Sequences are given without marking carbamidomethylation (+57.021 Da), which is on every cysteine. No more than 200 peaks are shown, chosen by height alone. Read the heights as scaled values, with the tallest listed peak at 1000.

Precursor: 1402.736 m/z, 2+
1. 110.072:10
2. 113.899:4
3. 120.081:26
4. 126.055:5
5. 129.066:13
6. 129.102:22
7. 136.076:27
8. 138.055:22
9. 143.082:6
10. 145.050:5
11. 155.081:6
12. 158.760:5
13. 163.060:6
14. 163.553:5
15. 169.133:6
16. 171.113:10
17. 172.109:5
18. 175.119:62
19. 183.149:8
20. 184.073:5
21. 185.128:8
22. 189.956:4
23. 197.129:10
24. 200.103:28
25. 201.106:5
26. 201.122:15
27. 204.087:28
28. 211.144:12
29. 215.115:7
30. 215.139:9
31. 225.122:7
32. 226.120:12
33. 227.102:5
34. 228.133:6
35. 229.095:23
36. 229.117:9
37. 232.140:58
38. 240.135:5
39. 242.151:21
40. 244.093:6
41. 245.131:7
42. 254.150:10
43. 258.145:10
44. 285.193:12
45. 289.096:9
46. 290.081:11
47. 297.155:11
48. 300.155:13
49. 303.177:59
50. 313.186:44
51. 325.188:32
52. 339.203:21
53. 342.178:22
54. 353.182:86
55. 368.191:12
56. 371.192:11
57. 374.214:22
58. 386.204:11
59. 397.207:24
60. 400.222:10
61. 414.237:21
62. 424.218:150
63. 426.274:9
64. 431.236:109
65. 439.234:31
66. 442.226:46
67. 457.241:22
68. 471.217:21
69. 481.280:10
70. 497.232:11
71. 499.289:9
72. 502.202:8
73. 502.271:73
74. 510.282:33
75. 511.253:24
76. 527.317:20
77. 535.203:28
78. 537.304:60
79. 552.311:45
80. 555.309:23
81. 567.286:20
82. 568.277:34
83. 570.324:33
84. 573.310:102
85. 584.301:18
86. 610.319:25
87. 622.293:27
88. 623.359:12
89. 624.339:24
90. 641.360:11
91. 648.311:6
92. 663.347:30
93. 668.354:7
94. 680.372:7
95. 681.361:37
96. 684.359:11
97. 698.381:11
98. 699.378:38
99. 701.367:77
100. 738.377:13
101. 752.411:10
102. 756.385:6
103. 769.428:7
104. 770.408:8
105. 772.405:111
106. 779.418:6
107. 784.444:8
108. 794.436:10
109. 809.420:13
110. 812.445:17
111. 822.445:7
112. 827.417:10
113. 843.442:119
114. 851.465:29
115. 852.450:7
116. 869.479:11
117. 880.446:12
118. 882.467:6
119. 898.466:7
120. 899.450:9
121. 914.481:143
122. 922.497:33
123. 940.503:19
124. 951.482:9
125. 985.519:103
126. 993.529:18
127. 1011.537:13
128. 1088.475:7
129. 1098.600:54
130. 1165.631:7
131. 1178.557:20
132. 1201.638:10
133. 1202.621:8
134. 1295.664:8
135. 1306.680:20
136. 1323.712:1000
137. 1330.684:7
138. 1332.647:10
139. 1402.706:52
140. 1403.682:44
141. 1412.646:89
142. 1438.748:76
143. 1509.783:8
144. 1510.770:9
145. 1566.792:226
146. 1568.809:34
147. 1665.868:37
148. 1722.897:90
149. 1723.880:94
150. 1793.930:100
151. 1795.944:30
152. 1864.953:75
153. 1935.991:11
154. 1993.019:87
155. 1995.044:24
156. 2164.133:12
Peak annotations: 175.119 y1, 232.140 y2, 303.177 y3, 374.214 y4, 431.236 y5, 502.271 y6, 573.310 y7, 701.367 y8, 772.405 y9, 843.442 y10, 914.481 y11, 985.519 y12, 1098.600 y13, 1323.712 y15, 1438.748 y16, 1509.783 y17, 1566.792 y18, 1665.868 y19, 1722.897 y20, 1793.930 y21, 1864.953 y22, 1935.991 y23, 1993.019 y24, 300.155 b3, 371.192 b4, 442.226 b5, 555.309 b6, 812.445 b9, 869.479 b10, 940.503 b11, 1011.537 b12, 215.115 y2-NH3, 1306.680 y15-NH3, 225.122 b2-H2O, 353.182 b4-H2O, 424.218 b5-H2O, 537.304 b6-H2O, 624.339 b7-H2O, 681.361 b8-H2O, 794.436 b9-H2O, 851.465 b10-H2O, 922.497 b11-H2O, 993.529 b12-H2O, 215.139 a2, 414.237 a5, 527.317 a6, 129.066 int GA, 143.082 int AA, 171.113 int LG, 172.109 int AQ-CO, 185.128 int AL, 200.103 int AQ, 201.122 int LS, 226.120 int PQ, 228.133 int GLG, 240.135 int LSG-H2O, 242.151 int QL, 244.093 int GAD, 258.145 int LSG, 313.186 int QLA, 339.203 int PQL, 342.178 int AAAQ, 481.280 int PQLAA, 552.311 int PQLAAA, 201.106 int AQ M+1
Peptide matches: {"ELGAALSGLGAAAGVGADPQLAAAAQAAGAAGR": 0.99}
Elemental formula: C118H198N38O41
Bond coverage: 27 of 32
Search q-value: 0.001
Protein's organism: Spodoptera frugiperda

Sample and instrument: Species listed for the study: Spodoptera frugiperda and Trichoplusia ni. The sample: strain: Sf21; material: cells; extract: tryptic peptides, high pH reversed-phase prefractionated; method: MaxQuant Andromeda peak list, HCD FTMS. Cleavage enzyme: trypsin. These are deconvoluted peaks, so an ion of higher charge, the precursor included, can appear at its 1+ m/z.